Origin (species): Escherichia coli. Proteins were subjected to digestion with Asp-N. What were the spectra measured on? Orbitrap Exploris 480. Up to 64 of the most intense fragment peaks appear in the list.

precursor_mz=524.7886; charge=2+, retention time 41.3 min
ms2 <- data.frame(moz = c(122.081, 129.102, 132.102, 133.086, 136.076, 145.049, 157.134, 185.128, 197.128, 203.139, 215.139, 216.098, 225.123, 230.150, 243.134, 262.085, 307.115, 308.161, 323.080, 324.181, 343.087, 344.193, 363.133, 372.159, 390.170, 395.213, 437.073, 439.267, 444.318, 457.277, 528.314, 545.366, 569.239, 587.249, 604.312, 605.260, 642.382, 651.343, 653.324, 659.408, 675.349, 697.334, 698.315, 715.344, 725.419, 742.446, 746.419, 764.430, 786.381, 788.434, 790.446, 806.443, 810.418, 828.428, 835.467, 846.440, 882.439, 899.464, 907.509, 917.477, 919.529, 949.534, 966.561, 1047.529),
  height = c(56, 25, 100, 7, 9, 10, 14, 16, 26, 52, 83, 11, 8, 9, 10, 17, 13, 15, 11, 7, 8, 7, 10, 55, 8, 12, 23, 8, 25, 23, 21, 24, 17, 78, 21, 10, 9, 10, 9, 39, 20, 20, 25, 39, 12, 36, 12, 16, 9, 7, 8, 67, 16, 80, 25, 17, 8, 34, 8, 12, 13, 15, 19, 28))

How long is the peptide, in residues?
Length: 9 residues.

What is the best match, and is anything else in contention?
ELM(+15.99)NTKLAL
Reliability: 0.99

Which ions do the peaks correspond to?
132.102 y1; 185.128 y2-H2O; 203.139 y2; 215.139 a2; 216.098 internal NT; 225.123 b2-H2O; 230.150 internal TK; 243.134 b2; 262.085 internal M(+15.99)N; 344.193 internal NTK; 363.133 internal M(+15.99)NT; 372.159 b3-H2O; 390.170 b3; 395.213 y7-NH3 2+; 444.318 y4; 457.277 internal NTKL; 545.366 y5; 587.249 b5-H2O; 605.260 b5; 642.382 y6-NH3; 659.408 y6; 715.344 b6-H2O; 742.446 y7-CH4SO; 788.434 y7-H2O; 806.443 y7; 828.428 b7-H2O; 846.440 b7; 899.464 b8-H2O; 917.477 b8; 919.529 y8

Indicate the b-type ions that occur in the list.
b2, b3, b5, b7 and b8.

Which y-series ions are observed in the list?
y1, y2, y4, y5, y6, y7 and y8.

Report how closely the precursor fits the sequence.
The calculated m/z comes out at 524.7890, for an error of -0.7 ppm.